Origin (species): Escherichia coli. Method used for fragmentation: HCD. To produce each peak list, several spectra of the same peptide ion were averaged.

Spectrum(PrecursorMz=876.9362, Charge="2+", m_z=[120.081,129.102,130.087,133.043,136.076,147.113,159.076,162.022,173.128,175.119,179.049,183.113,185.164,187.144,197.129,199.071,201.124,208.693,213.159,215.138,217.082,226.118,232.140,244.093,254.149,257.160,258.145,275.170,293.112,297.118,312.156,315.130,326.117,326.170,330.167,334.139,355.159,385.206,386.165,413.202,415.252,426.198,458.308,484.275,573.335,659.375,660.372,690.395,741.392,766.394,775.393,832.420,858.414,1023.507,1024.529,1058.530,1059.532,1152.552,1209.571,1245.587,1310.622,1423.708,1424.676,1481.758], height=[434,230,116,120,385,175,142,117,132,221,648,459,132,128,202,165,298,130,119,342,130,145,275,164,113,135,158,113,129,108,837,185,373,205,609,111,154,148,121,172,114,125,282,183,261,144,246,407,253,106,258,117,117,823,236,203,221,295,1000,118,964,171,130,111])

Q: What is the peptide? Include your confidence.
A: LSEITGEFTSDDLLGR
Estimated confidence: high
Also possible: nothing close

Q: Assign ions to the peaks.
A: {"175.119": "y1", "232.140": "y2", "458.308": "y4", "573.335": "y5", "775.393": "y7", "1023.507": "y9", "1152.552": "y10", "1209.571": "y11", "1310.622": "y12", "1423.708": "y13", "201.124": "b2", "330.167": "b3", "183.113": "b2-H2O", "312.156": "b3-H2O", "173.128": "a2", "159.076": "internal-TG", "187.144": "internal-IT-CO", "197.129": "internal-IT-H2O", "199.071": "internal-SE-H2O", "215.138": "internal-IT", "217.082": "internal-SE", "334.139": "internal-GEF", "120.081": "imm(F)"}

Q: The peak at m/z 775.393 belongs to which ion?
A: The peak at m/z 775.393 is assigned to y7, which represents the last 7 residues (SDDLLGR), charge 1+.